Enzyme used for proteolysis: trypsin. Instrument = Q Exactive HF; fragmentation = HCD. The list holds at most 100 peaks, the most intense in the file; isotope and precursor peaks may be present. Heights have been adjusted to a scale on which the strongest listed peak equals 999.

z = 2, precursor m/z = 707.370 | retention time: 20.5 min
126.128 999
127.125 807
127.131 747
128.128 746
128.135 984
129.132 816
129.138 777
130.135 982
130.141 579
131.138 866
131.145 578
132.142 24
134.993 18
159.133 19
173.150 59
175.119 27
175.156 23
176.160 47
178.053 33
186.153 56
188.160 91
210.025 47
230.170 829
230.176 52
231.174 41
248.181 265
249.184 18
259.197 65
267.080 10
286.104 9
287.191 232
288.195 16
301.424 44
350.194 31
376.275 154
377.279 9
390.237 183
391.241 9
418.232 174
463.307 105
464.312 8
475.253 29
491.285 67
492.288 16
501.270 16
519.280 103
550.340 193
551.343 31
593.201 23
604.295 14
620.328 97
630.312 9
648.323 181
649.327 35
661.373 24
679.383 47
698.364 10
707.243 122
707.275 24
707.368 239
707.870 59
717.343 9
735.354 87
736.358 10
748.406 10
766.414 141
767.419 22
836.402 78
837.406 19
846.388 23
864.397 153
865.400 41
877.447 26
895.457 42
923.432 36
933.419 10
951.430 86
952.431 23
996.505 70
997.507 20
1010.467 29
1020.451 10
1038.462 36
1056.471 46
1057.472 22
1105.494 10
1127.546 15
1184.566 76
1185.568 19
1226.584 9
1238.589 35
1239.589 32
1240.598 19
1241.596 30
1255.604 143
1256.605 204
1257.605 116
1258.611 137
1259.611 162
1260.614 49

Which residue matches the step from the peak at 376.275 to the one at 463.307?
A gap of 87.032 fits serine (S), residue mass 87.032.

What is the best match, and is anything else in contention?
1) [+229.1629]-GMTESESSK[+229.1629] - 99%

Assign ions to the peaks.
reporter 126.128; reporter 128.135; reporter 130.135; reporter 131.138; intact tag 230.170; reporter 129.132; reporter 127.125; reporter 129.138; reporter 127.131; reporter 128.128; reporter 130.141; reporter 131.145; precursor++ 707.368; b1+ 287.191; y3+ 550.340; a2+ 390.237; b4+ 648.323; b2+ 418.232; y1+ 376.275; b6+ 864.397; y5+ 766.414; y2+ 463.307; b3+ 519.280; a4+ 620.328; b5+ 735.354; b7+ 951.430; a6+ 836.402; y7+ 996.505; a3+ 491.285; a1+ 259.197; precursor++ isotope 707.870; y4+ 679.383; y6+ 895.457; intact tag isotope 231.174; b6+ isotope 865.400; b8+ 1038.462; a7+ 923.432; b4+ isotope 649.327; y3+ isotope 551.343; a8+ 1010.467; y6-H2O+ 877.447; reporter isotope 132.142; y4-H2O+ 661.373; b7+ isotope 952.431; b6-H2O+ 846.388; y5+ isotope 767.419; y7+ isotope 997.507; a6+ isotope 837.406; b1+ isotope 288.195; b3-H2O+ 501.270; a3+ isotope 492.288; y8+ 1127.546; y5-H2O+ 748.406; b7-H2O+ 933.419; b5+ isotope 736.358; b8-H2O+ 1020.451; precursor-H2O++ 698.364; b4-H2O+ 630.312; a2+ isotope 391.241; y1+ isotope 377.279; b5-H2O+ 717.343; y2+ isotope 464.312

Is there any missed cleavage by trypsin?
No.

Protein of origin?
Zinc transporter ZIP10 (Slc39a10, Q6P5F6), residues 42 to 50.

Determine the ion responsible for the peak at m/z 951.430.
Peak at m/z 951.430, assigned b7+: the first 7 residues (GMTESES), charge 1+.